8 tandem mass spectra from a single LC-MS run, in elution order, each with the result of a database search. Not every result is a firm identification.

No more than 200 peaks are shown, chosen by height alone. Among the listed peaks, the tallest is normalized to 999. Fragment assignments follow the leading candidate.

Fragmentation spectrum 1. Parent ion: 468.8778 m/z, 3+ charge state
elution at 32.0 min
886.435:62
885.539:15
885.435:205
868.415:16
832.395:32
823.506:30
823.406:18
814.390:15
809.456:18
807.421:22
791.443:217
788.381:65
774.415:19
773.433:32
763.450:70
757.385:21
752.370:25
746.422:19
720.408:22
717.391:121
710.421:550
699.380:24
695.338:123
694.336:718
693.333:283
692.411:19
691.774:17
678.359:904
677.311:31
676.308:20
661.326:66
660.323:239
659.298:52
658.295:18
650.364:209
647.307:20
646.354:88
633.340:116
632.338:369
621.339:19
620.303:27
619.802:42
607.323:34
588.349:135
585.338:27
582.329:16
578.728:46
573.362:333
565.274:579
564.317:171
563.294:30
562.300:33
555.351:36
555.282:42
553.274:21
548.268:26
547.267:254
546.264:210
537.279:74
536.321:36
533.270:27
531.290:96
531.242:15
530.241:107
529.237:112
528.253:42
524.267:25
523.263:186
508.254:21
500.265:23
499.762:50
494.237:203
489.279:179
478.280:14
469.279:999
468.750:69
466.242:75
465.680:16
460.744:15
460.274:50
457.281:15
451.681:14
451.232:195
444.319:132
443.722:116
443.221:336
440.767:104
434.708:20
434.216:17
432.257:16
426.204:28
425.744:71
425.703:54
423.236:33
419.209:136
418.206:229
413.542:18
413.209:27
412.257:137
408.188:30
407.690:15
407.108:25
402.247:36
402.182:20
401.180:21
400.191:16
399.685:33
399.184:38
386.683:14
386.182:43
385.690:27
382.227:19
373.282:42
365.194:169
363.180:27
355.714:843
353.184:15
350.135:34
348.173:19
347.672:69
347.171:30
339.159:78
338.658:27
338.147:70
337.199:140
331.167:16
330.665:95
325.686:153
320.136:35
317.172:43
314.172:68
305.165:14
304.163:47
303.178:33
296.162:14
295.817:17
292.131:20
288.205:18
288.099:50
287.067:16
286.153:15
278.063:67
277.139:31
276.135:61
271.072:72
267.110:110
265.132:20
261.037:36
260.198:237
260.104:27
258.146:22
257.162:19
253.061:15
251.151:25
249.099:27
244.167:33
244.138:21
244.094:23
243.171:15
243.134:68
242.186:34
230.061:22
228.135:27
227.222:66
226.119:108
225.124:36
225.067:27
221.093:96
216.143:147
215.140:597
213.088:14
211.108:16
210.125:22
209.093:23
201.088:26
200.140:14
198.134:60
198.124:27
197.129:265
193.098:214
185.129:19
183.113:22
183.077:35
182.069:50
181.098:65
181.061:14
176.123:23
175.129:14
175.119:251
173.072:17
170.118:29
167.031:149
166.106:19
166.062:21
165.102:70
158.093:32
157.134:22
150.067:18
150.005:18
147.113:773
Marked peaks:
y1 +R 175.119
y2 +Q 303.178
y3 +Y 466.242
y4 +G 523.263
y5 +H 660.323
y5++ 330.665
y6 +Q 788.381
y7 +P 885.435
y7++ 443.221
y8++ +L 499.762
y10+++ +QE 419.209
b2 +C[+45.9877]Q 278.063
b3 +E 407.108
y1-NH3 158.093
y2-NH3 286.153
y6-NH3++ 386.182
y7-NH3 868.415
y7-NH3++ 434.708
y9-H2O++ 555.282
y10-NH3++ 619.802
b2-NH3 261.037
y1 isotope 176.123
y5++ isotope 331.167
y6-NH3++ isotope 386.683
y7++ isotope 443.722
y8++ isotope 500.265
y4 isotope 524.267
y10-NH3++ isotope 620.303
y5 isotope 661.326
y7 isotope 886.435
Ranking:
- C[+45.9877]QELPQHGYQR - 90%

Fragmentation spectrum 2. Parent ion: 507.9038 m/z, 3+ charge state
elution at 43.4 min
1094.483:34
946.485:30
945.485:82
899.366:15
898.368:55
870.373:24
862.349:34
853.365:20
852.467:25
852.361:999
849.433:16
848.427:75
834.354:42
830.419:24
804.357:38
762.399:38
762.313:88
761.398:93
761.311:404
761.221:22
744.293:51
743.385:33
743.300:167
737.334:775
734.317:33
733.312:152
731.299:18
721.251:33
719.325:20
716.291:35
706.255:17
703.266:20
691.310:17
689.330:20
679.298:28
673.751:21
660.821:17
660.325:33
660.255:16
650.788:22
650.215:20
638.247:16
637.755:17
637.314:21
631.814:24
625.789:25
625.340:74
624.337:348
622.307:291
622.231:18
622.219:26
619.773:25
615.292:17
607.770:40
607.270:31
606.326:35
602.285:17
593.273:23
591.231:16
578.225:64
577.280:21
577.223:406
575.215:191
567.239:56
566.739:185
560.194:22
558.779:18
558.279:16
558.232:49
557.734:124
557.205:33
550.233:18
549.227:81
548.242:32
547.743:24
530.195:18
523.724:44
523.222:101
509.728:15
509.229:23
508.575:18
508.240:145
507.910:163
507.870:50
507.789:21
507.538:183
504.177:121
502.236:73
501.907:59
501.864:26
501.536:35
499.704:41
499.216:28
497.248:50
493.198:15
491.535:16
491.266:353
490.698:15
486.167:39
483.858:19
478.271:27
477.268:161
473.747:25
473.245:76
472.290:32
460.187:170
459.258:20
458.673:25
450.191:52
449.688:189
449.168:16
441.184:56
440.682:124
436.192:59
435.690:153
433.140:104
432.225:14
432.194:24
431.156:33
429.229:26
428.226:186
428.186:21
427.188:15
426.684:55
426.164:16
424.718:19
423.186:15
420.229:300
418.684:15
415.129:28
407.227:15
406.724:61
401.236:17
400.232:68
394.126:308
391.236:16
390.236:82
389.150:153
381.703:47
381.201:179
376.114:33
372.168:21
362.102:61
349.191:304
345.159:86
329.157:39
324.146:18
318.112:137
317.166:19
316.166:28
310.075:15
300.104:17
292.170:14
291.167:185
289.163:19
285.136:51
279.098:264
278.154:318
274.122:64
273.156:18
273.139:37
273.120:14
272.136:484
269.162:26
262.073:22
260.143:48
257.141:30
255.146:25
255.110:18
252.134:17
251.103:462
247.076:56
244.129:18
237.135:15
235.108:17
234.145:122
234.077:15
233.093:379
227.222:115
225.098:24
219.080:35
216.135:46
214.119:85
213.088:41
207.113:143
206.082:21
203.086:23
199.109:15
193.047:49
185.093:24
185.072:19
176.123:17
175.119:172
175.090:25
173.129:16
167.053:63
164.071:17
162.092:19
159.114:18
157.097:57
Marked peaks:
y2 +SK 234.145
y3 +G 291.167
y4 +V 390.236
y5 +S 477.268
y6 +F 624.337
y7 +H 761.398
y7++ 381.201
y8 +S 848.427
y8++ 424.718
y9 +P 945.485
y9++ 473.245
y10 +C[+45.9877] 1094.483
y10++ 547.743
y12++ +GV 625.789
b2 +RN[+0.9840] 272.136
b3 +G 329.157
b4 +V 428.226
b5 +C[+45.9877] 577.223
b7 +PS 761.311
b8 +H 898.368
b8++ 449.688
b9++ +F 523.222
b10++ +S 566.739
y2-H2O 216.135
y3-H2O 273.156
y5-H2O 459.258
y6-H2O 606.326
y7-H2O 743.385
y8-H2O 830.419
b2-NH3 255.110
b5-NH3 560.194
b7-H2O 743.300
b8-H2O++ 440.682
b10-H2O++ 557.734
b11-H2O++ 607.270
b13-H2O++ 679.298
a4 400.232
a5 549.227
a7 733.312
a8 870.373
int. SVG 244.129
int. SHF 372.168
b2 isotope 273.139
y3 isotope 292.170
y7++ isotope 381.703
y4 isotope 391.236
a4 isotope 401.236
b4 isotope 429.229
b8-H2O++ isotope 441.184
b8++ isotope 450.191
y9++ isotope 473.747
y5 isotope 478.271
b9++ isotope 523.724
y10++ isotope 548.242
a5 isotope 550.233
b10-H2O++ isotope 558.232
b10++ isotope 567.239
b5 isotope 578.225
b11-H2O++ isotope 607.770
y6 isotope 625.340
a7 isotope 734.317
b7 isotope 762.313
y7 isotope 762.399
y8 isotope 849.433
b8 isotope 899.366
y9 isotope 946.485
Ranking:
- RN[+0.9840]GVC[+45.9877]PSHFSVGSK - 90%

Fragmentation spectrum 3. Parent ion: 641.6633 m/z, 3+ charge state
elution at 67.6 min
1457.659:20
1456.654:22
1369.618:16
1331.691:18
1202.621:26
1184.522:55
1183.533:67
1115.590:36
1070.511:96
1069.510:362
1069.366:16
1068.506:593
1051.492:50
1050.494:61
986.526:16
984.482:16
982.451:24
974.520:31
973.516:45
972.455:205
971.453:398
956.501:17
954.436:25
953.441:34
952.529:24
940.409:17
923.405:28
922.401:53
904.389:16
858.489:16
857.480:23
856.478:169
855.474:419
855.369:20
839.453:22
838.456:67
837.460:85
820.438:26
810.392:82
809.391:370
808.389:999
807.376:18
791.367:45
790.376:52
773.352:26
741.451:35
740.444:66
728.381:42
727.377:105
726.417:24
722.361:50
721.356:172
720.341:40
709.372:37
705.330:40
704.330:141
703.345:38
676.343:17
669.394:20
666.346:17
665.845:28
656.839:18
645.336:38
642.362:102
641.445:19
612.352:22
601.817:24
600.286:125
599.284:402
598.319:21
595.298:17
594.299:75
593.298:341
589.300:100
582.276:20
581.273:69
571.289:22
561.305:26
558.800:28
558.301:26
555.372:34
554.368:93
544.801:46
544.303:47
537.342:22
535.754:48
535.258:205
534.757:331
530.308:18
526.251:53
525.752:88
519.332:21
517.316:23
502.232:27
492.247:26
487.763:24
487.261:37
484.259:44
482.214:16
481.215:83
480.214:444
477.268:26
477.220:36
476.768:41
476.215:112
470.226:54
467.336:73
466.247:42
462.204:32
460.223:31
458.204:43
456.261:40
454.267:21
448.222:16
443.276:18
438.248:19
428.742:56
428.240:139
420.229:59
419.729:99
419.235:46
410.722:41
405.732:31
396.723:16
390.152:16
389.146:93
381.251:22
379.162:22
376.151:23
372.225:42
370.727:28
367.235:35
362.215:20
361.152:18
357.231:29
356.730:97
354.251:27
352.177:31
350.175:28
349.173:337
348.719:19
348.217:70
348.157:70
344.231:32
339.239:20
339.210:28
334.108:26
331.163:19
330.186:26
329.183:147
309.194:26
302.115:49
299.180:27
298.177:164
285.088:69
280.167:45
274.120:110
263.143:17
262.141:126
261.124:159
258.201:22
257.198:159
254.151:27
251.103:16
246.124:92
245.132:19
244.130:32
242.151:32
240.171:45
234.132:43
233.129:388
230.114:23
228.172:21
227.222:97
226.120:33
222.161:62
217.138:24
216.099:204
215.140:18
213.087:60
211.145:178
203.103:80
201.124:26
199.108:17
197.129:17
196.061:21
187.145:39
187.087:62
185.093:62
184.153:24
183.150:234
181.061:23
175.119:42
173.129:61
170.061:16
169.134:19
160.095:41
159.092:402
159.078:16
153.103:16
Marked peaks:
y2 +DK 262.141
y3 +S 349.173
y4 +M 480.214
y5 +I 593.298
y6 +Q 721.356
y7 +S 808.389
y8 +Y 971.453
y9 +P 1068.506
y9++ 534.757
y10 +D 1183.533
y11 +W 1369.618
y12 +S 1456.654
b2 +KK 257.198
b3 +P 354.251
b4 +L 467.336
b5 +S 554.368
b6 +W 740.444
b6++ 370.727
b7 +D 855.474
b7++ 428.240
b8 +P 952.529
b8++ 476.768
b9 +Y 1115.590
b9++ 558.301
b10 +S 1202.621
b10++ 601.817
b11++ +Q 665.845
y2-H2O 244.130
y3-H2O 331.163
y4-H2O 462.204
y6-H2O 703.345
y6-NH3 704.330
y6-H2O++ 352.177
y7-H2O 790.376
y7-NH3 791.367
y8-H2O 953.441
y9-H2O 1050.494
y9-H2O++ 525.752
b2-NH3 240.171
b5-NH3 537.342
b6-NH3++ 362.215
b7-H2O 837.460
b7-H2O++ 419.235
b7-NH3++ 419.729
b11-H2O++ 656.839
int. LS-CO 173.129
int. PL-CO 183.150
int. DP-CO 185.093
int. LS 201.124
int. PL 211.145
int. DP 213.087
int. SQ 216.099
int. IM-CO 217.138
int. PY-CO 233.129
int. QI 242.151
int. IM 245.132
int. SW-CO 246.124
int. YS 251.103
int. PY 261.124
int. SW 274.120
int. PLS-H2O 280.167
int. PLS 298.177
int. WD 302.115
int. SQI 329.183
int. MSD 334.108
int. KPL 339.239
int. PYS 348.157
int. YSQ-H2O 361.152
int. DPY 376.151
int. YSQ 379.162
int. SWD 389.146
int. SQIM 460.223
int. PYSQ 476.215
int. PLSW 484.259
int. YSQI 492.247
int. LSWD 502.232
int. PYSQI 589.300
int. PLSWD 599.284
int. PYSQIM 720.341
Imm-W 159.092
Imm-W isotope 160.095
int. PL-CO isotope 184.153
int. PY-CO isotope 234.132
b2 isotope 258.201
y2 isotope 263.143
int. PLS isotope 299.180
int. SQI isotope 330.186
y3 isotope 350.175
int. SWD isotope 390.152
b7-NH3++ isotope 420.229
b7++ isotope 428.742
int. PYSQ isotope 477.220
b8++ isotope 477.268
y4 isotope 481.215
y4 2nd isotope 482.214
y9-H2O++ isotope 526.251
y9++ isotope 535.258
b5 isotope 555.372
b9++ isotope 558.800
y5 isotope 594.299
y5 2nd isotope 595.298
int. PLSWD isotope 600.286
b11++ isotope 666.346
y6-NH3 isotope 705.330
y6 isotope 722.361
b6 isotope 741.451
y7 isotope 809.391
y7 2nd isotope 810.392
b7 isotope 856.478
b7 2nd isotope 857.480
b7 3rd isotope 858.489
y8-H2O isotope 954.436
y8 isotope 972.455
y9-H2O isotope 1051.492
y9 isotope 1069.510
y9 2nd isotope 1070.511
y12 isotope 1457.659
Ranking:
- KKPLSWDPYSQIMSDK - 99%
Modified residues: none; Theoretical neutral mass: 1921.9608 Da

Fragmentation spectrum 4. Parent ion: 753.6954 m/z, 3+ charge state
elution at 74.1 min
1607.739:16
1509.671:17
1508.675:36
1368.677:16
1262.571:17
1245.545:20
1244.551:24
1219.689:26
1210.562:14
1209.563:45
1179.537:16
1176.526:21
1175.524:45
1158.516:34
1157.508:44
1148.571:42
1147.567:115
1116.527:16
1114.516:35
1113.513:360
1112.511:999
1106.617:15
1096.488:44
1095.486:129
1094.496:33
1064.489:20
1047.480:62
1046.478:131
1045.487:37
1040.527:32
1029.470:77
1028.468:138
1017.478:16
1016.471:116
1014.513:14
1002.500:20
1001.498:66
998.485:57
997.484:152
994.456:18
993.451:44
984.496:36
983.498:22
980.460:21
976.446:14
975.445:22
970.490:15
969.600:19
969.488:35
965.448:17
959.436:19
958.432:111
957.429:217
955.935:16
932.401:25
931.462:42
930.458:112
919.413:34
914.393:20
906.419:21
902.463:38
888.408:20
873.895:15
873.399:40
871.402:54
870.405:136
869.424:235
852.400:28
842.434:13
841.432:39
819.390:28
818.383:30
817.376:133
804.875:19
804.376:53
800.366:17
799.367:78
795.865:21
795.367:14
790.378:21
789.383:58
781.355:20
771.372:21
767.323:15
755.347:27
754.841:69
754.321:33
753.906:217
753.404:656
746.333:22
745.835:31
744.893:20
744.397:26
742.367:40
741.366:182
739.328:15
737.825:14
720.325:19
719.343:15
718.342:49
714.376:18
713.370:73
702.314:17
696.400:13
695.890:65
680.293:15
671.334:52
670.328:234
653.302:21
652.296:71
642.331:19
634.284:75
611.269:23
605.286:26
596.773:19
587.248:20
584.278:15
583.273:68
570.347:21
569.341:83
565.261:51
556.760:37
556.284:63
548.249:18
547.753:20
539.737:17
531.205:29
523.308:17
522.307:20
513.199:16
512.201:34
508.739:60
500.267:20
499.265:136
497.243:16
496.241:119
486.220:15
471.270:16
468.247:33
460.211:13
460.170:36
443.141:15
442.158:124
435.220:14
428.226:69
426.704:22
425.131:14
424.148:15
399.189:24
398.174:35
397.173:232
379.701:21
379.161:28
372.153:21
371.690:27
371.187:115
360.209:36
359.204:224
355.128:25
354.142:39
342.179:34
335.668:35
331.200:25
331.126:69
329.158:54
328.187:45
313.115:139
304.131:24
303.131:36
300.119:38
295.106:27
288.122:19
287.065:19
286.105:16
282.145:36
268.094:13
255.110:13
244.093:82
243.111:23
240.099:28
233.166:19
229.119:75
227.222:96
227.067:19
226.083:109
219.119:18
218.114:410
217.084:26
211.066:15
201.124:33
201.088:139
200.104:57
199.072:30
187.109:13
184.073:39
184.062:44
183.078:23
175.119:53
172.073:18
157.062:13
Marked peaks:
y2 +AQ 218.114
y3 +I 331.200
y11 1147.567
b3 +RGD 329.158
b4 +V 428.226
b5 +A 499.265
b6 +G 556.284
b7 +N 670.328
b7++ 335.668
b8 +A 741.366
b8++ 371.187
b9 +Q 869.424
b9++ 435.220
b10 +Q 997.484
b11 +D 1112.511
b11++ 556.760
b12 +P 1209.563
b12++ 605.286
b15 +PSD 1508.675
b16 +V 1607.739
b16++ 804.376
y2-H2O 200.104
y2-NH3 201.088
b9-NH3 852.400
b9-NH3++ 426.704
b10-NH3 980.460
b11-H2O 1094.496
b11-NH3 1095.486
b11-H2O++ 547.753
b12-NH3++ 596.773
b15-H2O++ 745.835
b16-H2O++ 795.367
b16-NH3++ 795.865
b19-H2O++ 955.935
a5 471.270
a7 642.331
a8 713.370
a9 841.432
a10 969.488
int. GN 172.073
int. VS 187.109
int. AGN 243.111
int. QD 244.093
int. PPS 282.145
int. PSD 300.119
int. VAGN 342.179
int. QQD 372.153
int. DPPS 397.173
int. PSDV 399.189
int. PSDVS 486.220
int. PPSDV 496.241
int. PPSDVS 583.273
y2 isotope 219.119
b8++ isotope 371.690
int. DPPS isotope 398.174
int. PPSDV isotope 497.243
b5 isotope 500.267
int. PPSDVS isotope 584.278
b7 isotope 671.334
a8 isotope 714.376
b8 isotope 742.367
b15-H2O++ isotope 746.333
b16++ isotope 804.875
a9 isotope 842.434
a10 isotope 970.490
b10 isotope 998.485
b11-NH3 isotope 1096.488
b11 isotope 1113.513
b11 2nd isotope 1114.516
y11 isotope 1148.571
b12 isotope 1210.562
b15 isotope 1509.671
Ranking:
- RGDVAGNAQQDPPSDVSSFIAQ - 99%
Modified residues: none; Theoretical neutral mass: 2258.0564 Da

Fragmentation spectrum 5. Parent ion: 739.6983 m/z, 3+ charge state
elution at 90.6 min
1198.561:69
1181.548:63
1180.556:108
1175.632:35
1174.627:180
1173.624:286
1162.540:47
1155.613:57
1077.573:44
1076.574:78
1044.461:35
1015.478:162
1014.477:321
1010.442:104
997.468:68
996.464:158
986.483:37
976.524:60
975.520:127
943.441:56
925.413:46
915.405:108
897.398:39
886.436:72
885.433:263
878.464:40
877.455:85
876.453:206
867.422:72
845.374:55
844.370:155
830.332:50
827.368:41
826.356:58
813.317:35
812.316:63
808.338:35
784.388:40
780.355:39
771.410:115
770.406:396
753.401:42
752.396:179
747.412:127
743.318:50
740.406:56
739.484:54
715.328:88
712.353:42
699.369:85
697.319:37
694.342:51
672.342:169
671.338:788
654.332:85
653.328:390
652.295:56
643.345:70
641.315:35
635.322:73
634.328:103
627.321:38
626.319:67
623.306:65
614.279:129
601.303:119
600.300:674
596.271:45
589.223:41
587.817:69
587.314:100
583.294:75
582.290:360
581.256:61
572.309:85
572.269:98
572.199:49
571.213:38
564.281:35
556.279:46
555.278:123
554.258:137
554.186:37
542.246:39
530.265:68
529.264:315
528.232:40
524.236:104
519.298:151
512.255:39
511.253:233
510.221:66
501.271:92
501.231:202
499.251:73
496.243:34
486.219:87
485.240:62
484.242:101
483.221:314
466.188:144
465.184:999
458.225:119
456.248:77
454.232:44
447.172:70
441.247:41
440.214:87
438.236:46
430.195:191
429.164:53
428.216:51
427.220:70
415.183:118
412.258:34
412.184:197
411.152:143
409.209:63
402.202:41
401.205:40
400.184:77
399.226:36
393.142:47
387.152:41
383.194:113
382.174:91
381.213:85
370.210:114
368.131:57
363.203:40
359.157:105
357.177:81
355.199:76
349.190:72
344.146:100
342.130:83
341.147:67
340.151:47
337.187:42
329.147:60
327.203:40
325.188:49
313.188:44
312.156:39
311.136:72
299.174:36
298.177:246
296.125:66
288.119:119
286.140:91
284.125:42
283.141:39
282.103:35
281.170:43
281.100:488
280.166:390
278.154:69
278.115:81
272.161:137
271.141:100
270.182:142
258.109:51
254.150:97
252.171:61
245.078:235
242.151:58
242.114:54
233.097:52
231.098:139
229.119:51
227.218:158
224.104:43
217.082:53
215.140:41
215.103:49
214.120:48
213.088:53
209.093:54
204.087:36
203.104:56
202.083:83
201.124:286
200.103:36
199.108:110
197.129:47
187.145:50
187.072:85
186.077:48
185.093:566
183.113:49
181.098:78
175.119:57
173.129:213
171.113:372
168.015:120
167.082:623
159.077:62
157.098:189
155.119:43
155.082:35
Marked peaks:
y2 +MK 278.154
y3 +A 349.190
y5 +GL 519.298
y6 +N[Deamidated] 634.328
y7 +L 747.412
y8 +E 876.453
y9 +V 975.520
y10 +T 1076.574
y11 +P 1173.624
y11++ 587.314
b2 +AD 187.072
b6 589.223
b9 +PGS 830.332
b11 +IT 1044.461
y11-H2O 1155.613
b6-H2O 571.213
b6-NH3 572.199
b9-H2O 812.316
b10-H2O 925.413
a2 159.077
y11++ isotope 587.817
b9-H2O isotope 813.317
y8 isotope 877.455
y8 2nd isotope 878.464
y9 isotope 976.524
y10 isotope 1077.573
y11 isotope 1174.627
y11 2nd isotope 1175.632
Ranking:
- ADSNSNPGSITPTVELN[Deamidated]GLAMK - 90%
Modified residues: deamidation on N17; Theoretical neutral mass: 2216.0631 Da

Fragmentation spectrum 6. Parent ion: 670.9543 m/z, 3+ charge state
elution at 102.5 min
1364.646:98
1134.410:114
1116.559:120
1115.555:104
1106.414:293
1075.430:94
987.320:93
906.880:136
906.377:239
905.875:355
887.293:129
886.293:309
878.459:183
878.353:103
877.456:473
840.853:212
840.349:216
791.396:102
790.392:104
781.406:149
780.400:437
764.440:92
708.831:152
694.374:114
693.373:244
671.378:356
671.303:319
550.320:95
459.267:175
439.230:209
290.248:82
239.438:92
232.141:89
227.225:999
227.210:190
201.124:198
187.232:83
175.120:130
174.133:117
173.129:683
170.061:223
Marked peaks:
y1 +R 175.120
y2 +G 232.141
y4 +NL 459.267
y6 +YA 693.373
y7 +S 780.400
y8 +P 877.456
y8++ 439.230
y13++ 708.831
y15++ +NC[+45.9877] 840.349
y16++ +M 905.875
b2 +SL 201.124
b8 886.293
b10 +FT 1134.410
a2 173.129
a10 1106.414
a2 isotope 174.133
y6 isotope 694.374
y7 isotope 781.406
y15++ isotope 840.853
y8 isotope 878.459
b8 isotope 887.293
y16++ isotope 906.377
y16++ 2nd isotope 906.880
Ranking:
- SLMNC[Methylthio]GPDFTPSYANLGR with a sodium ion in place of a proton (+21.982 Da) (unlocalised) - 40%

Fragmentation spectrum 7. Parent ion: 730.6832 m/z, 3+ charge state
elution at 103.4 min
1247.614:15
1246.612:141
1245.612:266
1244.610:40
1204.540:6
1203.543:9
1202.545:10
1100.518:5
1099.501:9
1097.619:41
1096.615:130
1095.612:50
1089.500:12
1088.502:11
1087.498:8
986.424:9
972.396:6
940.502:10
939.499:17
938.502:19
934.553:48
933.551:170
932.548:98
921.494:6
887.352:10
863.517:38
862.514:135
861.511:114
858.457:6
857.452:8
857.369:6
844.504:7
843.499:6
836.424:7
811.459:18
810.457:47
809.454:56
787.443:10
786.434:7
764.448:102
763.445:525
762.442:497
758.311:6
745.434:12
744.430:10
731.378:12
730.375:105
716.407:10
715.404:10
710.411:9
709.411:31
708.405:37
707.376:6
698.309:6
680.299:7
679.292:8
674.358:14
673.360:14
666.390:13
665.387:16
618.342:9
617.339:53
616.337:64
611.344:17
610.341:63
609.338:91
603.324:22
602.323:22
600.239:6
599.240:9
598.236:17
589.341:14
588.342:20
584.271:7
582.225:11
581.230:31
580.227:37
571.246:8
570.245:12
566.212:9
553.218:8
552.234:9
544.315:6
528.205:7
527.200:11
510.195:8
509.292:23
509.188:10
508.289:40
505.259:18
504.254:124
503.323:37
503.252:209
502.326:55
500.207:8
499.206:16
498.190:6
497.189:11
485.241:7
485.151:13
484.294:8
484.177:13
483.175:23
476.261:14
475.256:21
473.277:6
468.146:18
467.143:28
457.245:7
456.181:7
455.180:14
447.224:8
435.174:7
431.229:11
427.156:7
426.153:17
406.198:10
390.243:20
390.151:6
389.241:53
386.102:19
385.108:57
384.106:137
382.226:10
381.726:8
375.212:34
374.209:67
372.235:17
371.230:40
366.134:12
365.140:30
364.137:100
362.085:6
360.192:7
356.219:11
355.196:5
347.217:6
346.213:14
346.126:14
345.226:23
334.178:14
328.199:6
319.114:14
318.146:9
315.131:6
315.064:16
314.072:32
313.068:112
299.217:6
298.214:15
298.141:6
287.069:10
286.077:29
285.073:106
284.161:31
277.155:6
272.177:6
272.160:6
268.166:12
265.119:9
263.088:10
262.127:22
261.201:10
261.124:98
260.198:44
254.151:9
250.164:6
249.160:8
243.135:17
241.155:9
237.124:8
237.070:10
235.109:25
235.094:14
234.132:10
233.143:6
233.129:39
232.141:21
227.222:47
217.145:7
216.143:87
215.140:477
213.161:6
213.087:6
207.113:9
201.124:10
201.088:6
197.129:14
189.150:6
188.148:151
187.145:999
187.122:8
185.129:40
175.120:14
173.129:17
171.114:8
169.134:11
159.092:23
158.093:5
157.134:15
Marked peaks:
y1 +R 175.120
y2 +G 232.141
y3 +I 345.226
y4 +Y 508.289
y5 +T 609.338
y6 +V 708.405
y7 +T 809.454
y8 +E 938.502
y9 +C[+45.9877] 1087.498
b2 +IA 185.129
b3 +L 298.214
b4 +W 484.294
b8 857.452
y1-NH3 158.093
y3-NH3 328.199
a2 157.134
Imm-W 159.092
y2 isotope 233.143
b3 isotope 299.217
y4 isotope 509.292
y5 isotope 610.341
y5 2nd isotope 611.344
y6 isotope 709.411
y6 2nd isotope 710.411
y7 isotope 810.457
y7 2nd isotope 811.459
b8 isotope 858.457
y8 isotope 939.499
y8 2nd isotope 940.502
y9 isotope 1088.502
y9 2nd isotope 1089.500
Ranking:
- IALWTSNAENC[+45.9877]ETVTYIGR at M+3 - 90%

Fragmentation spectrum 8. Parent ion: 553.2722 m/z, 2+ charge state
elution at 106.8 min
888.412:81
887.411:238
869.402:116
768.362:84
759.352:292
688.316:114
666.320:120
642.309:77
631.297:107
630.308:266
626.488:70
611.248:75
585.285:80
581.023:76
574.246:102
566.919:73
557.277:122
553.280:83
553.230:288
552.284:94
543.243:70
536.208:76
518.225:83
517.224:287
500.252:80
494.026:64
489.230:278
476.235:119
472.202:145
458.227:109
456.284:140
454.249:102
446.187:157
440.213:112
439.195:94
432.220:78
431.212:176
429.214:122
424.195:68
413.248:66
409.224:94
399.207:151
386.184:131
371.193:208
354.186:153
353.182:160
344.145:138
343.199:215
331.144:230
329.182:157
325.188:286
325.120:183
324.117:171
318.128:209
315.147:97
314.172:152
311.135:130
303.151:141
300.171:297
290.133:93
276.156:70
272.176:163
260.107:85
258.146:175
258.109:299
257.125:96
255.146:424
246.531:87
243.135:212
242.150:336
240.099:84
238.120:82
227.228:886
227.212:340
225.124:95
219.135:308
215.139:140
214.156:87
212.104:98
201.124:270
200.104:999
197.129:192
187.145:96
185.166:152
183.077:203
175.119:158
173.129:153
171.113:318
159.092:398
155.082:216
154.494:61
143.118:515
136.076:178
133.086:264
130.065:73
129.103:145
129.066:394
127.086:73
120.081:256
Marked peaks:
y2 +LS 219.135
y3 +G 276.156
y5 +EA 476.235
b2 +AG 129.066
b3 +A 200.104
b4 +M 331.144
b5 +W 517.224
b6 +L 630.308
b7 +E 759.352
b9 +AG 887.411
y2-H2O 201.124
y3-H2O 258.146
y4-H2O 329.182
y5-H2O 458.227
b9-H2O 869.402
a4 303.151
a5 489.230
int. EAG-H2O 240.099
int. AGL 242.150
int. EAG 258.109
int. GAM 260.107
int. LEA 314.172
int. LEAG 371.193
int. WLE 429.214
int. MWL 431.212
int. GAMW 446.187
int. WLEA 500.252
Imm-W 159.092
b5 isotope 518.225
b9 isotope 888.412
Ranking:
- AGAMWLEAGLS - 99%
Modified residues: none; Theoretical neutral mass: 1104.5274 Da

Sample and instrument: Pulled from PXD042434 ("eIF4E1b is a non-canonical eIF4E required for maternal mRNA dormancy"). The sample was sourced from Danio rerio. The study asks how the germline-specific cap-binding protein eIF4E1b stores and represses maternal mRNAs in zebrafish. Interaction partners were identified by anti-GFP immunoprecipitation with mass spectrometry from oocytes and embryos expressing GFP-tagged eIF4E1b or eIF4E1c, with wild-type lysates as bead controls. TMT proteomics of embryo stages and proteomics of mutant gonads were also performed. Proteins were subjected to digestion with trypsin. Fragmentation mode: HCD.